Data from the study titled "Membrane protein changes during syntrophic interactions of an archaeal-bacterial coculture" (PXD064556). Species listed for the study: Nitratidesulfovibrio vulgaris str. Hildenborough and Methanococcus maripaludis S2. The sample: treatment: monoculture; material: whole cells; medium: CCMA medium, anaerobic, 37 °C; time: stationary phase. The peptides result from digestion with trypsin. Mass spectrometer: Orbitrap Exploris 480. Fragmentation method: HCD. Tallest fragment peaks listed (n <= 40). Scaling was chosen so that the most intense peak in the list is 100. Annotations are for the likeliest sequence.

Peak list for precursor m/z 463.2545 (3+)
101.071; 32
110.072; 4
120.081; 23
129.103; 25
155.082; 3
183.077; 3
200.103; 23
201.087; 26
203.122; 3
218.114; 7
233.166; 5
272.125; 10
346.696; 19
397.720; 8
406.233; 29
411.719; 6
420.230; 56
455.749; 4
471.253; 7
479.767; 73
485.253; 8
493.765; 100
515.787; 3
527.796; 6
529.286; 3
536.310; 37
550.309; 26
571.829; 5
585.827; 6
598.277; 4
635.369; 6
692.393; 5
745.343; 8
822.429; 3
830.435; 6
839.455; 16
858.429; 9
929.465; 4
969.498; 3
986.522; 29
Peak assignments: immonium Q 101.071; immonium H 110.072; immonium F 120.081; y2-H2O 200.103; y2-NH3 201.087; y2 218.114; y3-NH3 272.125; b7^2 346.696; b8-NH3^2 411.719; b8^2 420.230; b9-NH3^2 485.253; b9^2 493.765; b10^2 550.309; b11^2 585.827; b6 635.369; b8-NH3 822.429; b8 839.455; b9-NH3 969.498; b9 986.522
Sequences that fit:
1) KIANAHGFFIAQA (prob. 99%)
Mods: none; Elemental formula: C65H98N18O16; Theoretical neutral mass: 1386.7408 Da; Mass error: +0.6 ppm